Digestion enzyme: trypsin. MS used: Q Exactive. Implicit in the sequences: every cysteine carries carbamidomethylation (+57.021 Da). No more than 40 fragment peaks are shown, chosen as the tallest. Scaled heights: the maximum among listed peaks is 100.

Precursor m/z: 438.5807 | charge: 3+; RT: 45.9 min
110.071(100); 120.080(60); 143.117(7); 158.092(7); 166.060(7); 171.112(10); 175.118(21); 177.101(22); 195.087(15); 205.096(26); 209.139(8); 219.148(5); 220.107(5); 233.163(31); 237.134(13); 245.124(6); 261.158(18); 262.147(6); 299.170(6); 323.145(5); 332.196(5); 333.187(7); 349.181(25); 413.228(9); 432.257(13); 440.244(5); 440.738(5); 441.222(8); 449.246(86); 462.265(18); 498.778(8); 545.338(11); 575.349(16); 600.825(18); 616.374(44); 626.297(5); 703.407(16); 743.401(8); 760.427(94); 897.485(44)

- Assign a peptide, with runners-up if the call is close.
  1. IGFVHGQLLSSR (99%)

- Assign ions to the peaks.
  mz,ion
110.071,Imm-H
760.427,y_7
449.246,y_8++
120.080,Imm-F
897.485,y_8
205.096,GF internal
349.181,y_3
177.101,GF-CO internal
175.118,y_1
462.265,y_4
600.825,y_11++
575.349,y_5
703.407,y_6
195.087,HG internal
237.134,VH internal
171.112,b_2
209.139,VH-CO internal
441.222,GFVH internal
498.778,y_9++
743.401,y_7-NH3
158.092,y_1-NH3
143.117,a_2
262.147,y_2
299.170,GQL internal
245.124,y_2-NH3
440.738,y_8-NH3++
440.244,y_8-H2O++
323.145,HGQ internal